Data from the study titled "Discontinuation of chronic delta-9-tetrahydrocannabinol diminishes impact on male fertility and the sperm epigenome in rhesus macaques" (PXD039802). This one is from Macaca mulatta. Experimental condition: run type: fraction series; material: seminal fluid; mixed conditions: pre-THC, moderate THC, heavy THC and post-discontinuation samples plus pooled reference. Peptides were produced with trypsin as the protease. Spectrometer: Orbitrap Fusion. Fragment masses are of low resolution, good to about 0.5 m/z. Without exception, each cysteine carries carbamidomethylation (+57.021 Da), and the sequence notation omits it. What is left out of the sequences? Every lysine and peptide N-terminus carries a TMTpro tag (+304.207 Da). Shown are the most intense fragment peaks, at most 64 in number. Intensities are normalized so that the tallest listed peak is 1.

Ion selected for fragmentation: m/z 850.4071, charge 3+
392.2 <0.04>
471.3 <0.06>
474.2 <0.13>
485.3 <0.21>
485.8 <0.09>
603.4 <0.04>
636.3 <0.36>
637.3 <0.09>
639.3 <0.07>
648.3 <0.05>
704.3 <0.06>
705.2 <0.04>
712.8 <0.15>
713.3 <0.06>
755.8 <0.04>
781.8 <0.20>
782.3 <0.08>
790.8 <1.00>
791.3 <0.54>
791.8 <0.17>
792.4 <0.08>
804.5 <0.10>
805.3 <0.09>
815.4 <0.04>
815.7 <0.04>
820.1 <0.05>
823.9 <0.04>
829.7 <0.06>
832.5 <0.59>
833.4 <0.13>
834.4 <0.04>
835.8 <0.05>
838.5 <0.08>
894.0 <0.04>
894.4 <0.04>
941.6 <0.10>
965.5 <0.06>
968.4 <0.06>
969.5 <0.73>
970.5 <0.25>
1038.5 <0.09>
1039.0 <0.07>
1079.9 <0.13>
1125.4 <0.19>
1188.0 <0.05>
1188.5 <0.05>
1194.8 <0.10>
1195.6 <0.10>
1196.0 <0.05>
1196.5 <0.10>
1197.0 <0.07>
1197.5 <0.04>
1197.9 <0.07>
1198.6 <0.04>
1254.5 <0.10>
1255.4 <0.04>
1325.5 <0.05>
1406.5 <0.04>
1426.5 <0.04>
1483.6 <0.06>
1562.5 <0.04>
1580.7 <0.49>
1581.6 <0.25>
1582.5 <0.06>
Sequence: SPFPVHPGTAECCTTEGLER (near certain)
Modifications: only the fixed ones; Elemental formula: C102[13C]7H170N28[15N]2O36S2; Explained intensity: 71%; Bonds covered: 15 of 19; Protein: Vitamin D-binding protein (GC, F6WR51); Organism: Macaca mulatta; Measured neutral mass: 2548.199 Da; Peptide ends: one end was not made by the enzyme; Residues the ladder does not order: P2-F3, P4-V5, G17-E19
Peak identities:
474.2  y(4)+
603.4  y(5)+
704.3  y(6)+
805.3  y(7)+
965.5  y(8)+
1125.4  y(9)+
1254.5  y(10)+
1325.5  y(11)+
1426.5  y(12)+
1483.6  y(13)+
1580.7  y(14)+
790.8  y(14)++
1079.9  y(19)++
392.2  b(1)+
636.3  b(3)+
832.5  b(5)+
969.5  b(6)+
485.3  b(6)++
648.3  b(10)++
712.8  b(11)++
1038.5  b(16)++
1188.0  b(19)++
781.8  y(14)-H2O++
471.3  b(2)-H2O+
639.3  b(10)-H2O++
804.5  a(5)+
941.6  a(6)+
637.3  b(3)+ M+1
833.4  b(5)+ M+1
970.5  b(6)+ M+1
1255.4  y(10)+ M+1
1581.6  y(14)+ M+1